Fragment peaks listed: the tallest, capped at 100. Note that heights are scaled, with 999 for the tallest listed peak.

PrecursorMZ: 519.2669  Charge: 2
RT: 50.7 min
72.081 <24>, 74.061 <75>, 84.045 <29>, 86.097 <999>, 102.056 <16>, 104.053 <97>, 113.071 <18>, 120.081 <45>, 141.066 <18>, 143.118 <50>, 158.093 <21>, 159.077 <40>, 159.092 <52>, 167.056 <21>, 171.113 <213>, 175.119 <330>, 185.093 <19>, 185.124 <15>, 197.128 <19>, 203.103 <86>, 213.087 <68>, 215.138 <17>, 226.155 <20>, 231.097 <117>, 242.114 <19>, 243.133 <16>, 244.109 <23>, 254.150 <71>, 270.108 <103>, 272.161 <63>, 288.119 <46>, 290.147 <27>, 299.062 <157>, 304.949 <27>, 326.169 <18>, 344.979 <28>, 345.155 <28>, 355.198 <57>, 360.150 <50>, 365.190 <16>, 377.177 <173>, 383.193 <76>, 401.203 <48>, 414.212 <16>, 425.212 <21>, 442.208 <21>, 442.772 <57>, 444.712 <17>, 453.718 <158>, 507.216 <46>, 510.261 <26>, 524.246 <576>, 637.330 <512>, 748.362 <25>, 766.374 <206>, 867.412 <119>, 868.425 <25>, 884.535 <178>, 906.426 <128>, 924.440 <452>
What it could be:
#1 IGTEIFSDR: 0.99
Formula: C45H72N12O16 | Precursor error: +0.3 ppm | Matched intensity: 82% | Backbone bonds with an ion: 8 of 8 | Source protein: Uncharacterized protein (DPMN_176532, A0A9D4E9N2) | Residues: 743-751
Assigned peaks:
| m/z | ion |
|---|---|
| 74.061 | imm. T |
| 84.045 | imm. E-H2O |
| 86.097 | imm. L/I |
| 102.056 | imm. E |
| 120.081 | imm. F |
| 141.066 | GT-H2O internal |
| 143.118 | a2 |
| 158.093 | y1-NH3 |
| 159.077 | GT internal |
| 171.113 | b2 |
| 175.119 | y1 |
| 203.103 | TE-CO internal |
| 213.087 | TE-H2O internal |
| 215.138 | EI-CO internal |
| 231.097 | TE internal |
| 243.133 | EI internal |
| 254.150 | b3-H2O |
| 270.108 | GTE-H2O internal |
| 272.161 | b3 |
| 288.119 | GTE internal |
| 290.147 | y2 |
| 360.150 | y3-NH3 |
| 377.177 | y3 |
| 383.193 | b4-H2O |
| 401.203 | b4 |
| 425.212 | y7-H2O 2+ |
| 453.718 | y8-H2O 2+ |
| 507.216 | y4-NH3 |
| 510.261 | prec-H2O 2+ |
| 524.246 | y4 |
| 637.330 | y5 |
| 748.362 | y6-H2O |
| 766.374 | y6 |
| 906.426 | y8-H2O |
| 924.440 | y8 |

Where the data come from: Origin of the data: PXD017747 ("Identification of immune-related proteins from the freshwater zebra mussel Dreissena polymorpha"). The sample is from Dreissena polymorpha. The digest was prepared with trypsin. The experiment used Q Exactive HF as its mass spectrometer.